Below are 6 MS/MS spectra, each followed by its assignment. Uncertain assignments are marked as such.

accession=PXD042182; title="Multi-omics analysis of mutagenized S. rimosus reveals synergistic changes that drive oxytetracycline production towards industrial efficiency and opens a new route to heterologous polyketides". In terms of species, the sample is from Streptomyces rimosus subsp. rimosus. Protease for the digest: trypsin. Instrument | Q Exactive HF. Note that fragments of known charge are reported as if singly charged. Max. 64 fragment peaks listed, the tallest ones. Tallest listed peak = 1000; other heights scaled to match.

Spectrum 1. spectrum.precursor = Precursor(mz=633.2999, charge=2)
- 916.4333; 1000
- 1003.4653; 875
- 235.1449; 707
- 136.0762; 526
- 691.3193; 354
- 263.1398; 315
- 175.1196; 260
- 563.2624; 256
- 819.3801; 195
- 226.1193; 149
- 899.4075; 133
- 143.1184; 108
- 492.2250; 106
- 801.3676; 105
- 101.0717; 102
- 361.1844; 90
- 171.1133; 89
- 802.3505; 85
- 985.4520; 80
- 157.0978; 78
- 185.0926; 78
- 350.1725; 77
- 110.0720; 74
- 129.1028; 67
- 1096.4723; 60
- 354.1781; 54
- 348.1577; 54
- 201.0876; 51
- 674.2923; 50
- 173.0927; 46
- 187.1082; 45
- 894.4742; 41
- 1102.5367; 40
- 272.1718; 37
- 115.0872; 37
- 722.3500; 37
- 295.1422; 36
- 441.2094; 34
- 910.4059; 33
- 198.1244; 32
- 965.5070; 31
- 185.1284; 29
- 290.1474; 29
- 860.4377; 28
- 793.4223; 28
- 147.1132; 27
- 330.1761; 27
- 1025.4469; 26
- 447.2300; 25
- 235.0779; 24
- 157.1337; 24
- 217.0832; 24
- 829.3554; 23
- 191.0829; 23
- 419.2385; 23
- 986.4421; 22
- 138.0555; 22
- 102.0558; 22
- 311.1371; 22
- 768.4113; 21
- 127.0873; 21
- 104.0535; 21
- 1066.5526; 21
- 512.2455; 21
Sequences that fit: unknown

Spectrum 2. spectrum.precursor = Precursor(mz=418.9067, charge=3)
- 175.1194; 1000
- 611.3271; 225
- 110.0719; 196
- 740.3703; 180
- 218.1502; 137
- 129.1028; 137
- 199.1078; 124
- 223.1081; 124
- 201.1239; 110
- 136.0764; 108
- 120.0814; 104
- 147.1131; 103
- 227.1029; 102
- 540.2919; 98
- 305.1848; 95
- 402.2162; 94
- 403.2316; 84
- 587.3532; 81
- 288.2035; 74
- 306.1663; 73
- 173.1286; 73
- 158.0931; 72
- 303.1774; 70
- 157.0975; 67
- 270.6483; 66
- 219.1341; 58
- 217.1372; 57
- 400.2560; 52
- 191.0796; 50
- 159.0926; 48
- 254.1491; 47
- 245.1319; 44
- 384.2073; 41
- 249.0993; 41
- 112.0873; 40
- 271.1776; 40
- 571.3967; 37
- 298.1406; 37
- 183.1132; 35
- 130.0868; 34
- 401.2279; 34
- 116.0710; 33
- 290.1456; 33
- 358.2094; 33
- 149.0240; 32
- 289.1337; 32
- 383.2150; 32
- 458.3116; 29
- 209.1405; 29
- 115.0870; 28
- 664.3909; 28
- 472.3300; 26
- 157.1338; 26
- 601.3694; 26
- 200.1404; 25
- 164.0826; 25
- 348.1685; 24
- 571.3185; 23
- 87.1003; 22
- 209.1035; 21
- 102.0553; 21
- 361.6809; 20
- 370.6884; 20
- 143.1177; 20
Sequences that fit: none found

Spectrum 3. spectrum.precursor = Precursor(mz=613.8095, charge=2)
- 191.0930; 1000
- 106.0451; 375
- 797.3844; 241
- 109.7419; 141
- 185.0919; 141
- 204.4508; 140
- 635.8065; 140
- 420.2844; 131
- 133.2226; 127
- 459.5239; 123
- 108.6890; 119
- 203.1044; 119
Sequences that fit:
  TTVQGHQAGAEK, toss-up
Annotated peaks: 185.0919 b2-H2O | 203.1044 b2 | 797.3844 y8

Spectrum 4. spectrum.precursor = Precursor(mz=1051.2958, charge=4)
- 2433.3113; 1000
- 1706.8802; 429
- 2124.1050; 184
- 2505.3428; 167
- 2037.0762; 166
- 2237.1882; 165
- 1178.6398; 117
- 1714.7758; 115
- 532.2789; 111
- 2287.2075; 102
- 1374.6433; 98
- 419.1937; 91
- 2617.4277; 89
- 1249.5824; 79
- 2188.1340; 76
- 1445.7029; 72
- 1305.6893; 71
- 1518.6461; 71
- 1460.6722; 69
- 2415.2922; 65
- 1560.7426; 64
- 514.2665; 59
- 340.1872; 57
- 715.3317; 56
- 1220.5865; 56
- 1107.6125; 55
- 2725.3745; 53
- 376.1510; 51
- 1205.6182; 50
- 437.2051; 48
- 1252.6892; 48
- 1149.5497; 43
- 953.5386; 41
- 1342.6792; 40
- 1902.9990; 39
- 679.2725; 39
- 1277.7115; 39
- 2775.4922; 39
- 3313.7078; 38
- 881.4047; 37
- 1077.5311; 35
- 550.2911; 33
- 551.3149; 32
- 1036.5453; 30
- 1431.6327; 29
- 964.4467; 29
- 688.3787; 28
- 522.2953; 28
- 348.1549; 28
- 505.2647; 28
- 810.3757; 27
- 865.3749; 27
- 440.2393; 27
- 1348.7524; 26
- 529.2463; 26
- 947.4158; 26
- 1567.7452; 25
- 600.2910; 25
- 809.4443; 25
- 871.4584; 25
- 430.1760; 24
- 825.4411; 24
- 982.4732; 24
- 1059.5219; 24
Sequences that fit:
  ATYTLPELPYDYSALAPVISPEIIELHHDKHHAAYVK, very likely
Precursor mass error: +0.4 ppm; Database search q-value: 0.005; Taxon: Streptomyces rimosus
Annotated peaks: 340.1872 internal LPE | 376.1510 internal PYD | 419.1937 b4-H2O | 437.2051 b4 | 522.2953 a5 | 532.2789 b5-H2O | 550.2911 b5 | 551.3149 y5 | 688.3787 y6 | 715.3317 internal PELPYD | 825.4411 y7 | 871.4584 b8-H2O | 953.5386 y8 | 1205.6182 y10 | 1252.6892 y22^2 | 1342.6792 y11 | 1567.7452 b14-H2O | 2037.0762 y17 | 2124.1050 y18 | 2237.1882 y19 | 2415.2922 y21-H2O | 2433.3113 y21 | 2617.4277 y23 | 2775.4922 y25 | 3313.7078 y29

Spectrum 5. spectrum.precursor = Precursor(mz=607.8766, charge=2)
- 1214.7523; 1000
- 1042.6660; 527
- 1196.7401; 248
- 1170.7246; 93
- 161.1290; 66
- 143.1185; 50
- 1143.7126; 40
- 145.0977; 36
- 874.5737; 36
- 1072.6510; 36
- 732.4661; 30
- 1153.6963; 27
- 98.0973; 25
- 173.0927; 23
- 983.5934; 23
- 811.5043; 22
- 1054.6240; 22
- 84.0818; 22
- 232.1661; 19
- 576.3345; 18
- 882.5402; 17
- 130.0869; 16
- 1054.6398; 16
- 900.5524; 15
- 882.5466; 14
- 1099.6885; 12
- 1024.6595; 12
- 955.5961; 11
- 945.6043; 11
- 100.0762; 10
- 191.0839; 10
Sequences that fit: no peptide assigned

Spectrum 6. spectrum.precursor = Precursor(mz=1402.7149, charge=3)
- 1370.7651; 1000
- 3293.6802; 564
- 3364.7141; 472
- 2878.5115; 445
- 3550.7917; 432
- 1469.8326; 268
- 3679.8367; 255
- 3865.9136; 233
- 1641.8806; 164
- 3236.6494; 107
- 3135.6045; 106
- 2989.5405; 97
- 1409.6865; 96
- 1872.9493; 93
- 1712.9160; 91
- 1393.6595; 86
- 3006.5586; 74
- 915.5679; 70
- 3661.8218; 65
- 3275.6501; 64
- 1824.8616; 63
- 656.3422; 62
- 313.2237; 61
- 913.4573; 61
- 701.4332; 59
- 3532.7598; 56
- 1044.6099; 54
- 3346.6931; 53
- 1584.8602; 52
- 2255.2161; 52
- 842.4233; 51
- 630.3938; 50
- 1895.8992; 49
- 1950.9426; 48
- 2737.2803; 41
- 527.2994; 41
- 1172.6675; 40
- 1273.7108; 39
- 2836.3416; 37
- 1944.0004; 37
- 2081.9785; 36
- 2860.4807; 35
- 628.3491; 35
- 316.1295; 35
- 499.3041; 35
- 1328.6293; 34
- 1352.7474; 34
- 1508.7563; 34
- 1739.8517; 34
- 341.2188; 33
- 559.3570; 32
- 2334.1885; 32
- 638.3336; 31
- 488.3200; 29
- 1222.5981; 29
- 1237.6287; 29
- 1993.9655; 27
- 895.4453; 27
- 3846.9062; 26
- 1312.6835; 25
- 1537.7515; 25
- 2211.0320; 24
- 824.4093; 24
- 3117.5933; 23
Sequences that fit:
  GLGIWEWAGTEQPGTRPDVVLAC[Carbamidomethyl]AGDVPTQETLAAASLLR, near certain
Precursor mass error: +0.3 ppm; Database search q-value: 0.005; Taxon: Streptomyces rimosus
Annotated peaks: 313.2237 a4 | 316.1295 internal WE | 341.2188 b4 | 488.3200 y4 | 499.3041 a5 | 527.2994 b5 | 559.3570 y5 | 628.3491 y12-H2O^2 | 630.3938 y6 | 638.3336 b6-H2O | 656.3422 b6 | 701.4332 y7 | 824.4093 b7-H2O | 842.4233 b7 | 895.4453 b8-H2O | 913.4573 b8 | 915.5679 y9 | 1044.6099 y10 | 1172.6675 y11 | 1273.7108 y12 | 1328.6293 b12 | 1352.7474 y13-H2O | 1370.7651 y13 | 1409.6865 b27-H2O^2 | 1469.8326 y14 | 1584.8602 y15 | 1641.8806 y16 | 1712.9160 y17 | 1739.8517 b16 | 1872.9493 y18 | 1944.0004 y19 | 2255.2161 y22 | 2334.1885 b22 | 2860.4807 y28-H2O | 2878.5115 y28 | 2989.5405 y29-NH3 | 3006.5586 y29 | 3117.5933 y30-H2O | 3135.6045 y30 | 3236.6494 y31 | 3275.6501 y32-H2O | 3293.6802 y32 | 3346.6931 y33-H2O | 3364.7141 y33 | 3532.7598 y34-H2O | 3550.7917 y34 | 3661.8218 y35-H2O | 3679.8367 y35 | 3865.9136 y36